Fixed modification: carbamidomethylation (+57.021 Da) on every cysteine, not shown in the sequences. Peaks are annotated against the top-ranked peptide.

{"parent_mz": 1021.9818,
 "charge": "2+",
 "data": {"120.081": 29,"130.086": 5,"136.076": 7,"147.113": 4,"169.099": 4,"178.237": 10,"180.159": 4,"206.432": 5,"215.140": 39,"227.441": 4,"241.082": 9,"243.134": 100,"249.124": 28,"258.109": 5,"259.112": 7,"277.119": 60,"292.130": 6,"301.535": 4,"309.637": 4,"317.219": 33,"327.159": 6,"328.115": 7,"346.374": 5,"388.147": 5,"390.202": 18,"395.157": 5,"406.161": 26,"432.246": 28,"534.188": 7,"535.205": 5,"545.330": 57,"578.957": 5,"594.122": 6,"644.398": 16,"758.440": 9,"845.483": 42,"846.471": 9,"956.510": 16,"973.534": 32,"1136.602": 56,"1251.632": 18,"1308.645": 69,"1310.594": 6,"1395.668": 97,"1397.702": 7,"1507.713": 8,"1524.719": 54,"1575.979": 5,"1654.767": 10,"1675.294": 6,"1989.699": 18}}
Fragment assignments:
mz,ion
120.08,imm(F)
130.09,y1-NH3+
136.08,imm(Y)
147.11,y1+
215.14,a2+
243.13,b2+
249.12,int EF-CO
277.12,int EF
292.13,int YQ
317.22,y3+
390.20,b3+
406.16,int EFE
432.25,y4+
535.21,int EFEE
545.33,y5+
644.40,y6+
758.44,y7+
956.51,y9-NH3+
973.53,y9+
1136.60,y10+
1251.63,y11+
1308.65,y12+
1395.67,y13+
1524.72,y14+
Leading candidate: IEFEESGDYQSNVLDGLK (0.99)
PTMs: none
Chemical formula: C89H135N21O34
Calculated monoisotopic mass: 2041.9480 Da
Precursor error: +0.5 ppm
Intensity explained: 79%
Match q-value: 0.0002
Protein match: Ubiquitin carboxyl-terminal hydrolase (LOC113501537, A0A7E5WEC8)
Organism: Trichoplusia ni
Measured neutral mass: 2041.949 Da
Stretches of unproven order: I1-E2, Q10-S11, G16-L17

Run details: Organisms in this study: Spodoptera frugiperda and Trichoplusia ni. Sample conditions: strain: High Five; material: cells; extract: tryptic peptides, high pH reversed-phase prefractionated; method: MaxQuant Andromeda peak list, HCD FTMS. The peptides result from digestion with trypsin. Where isotope peaks gave a fragment's charge, it was converted to its singly charged m/z.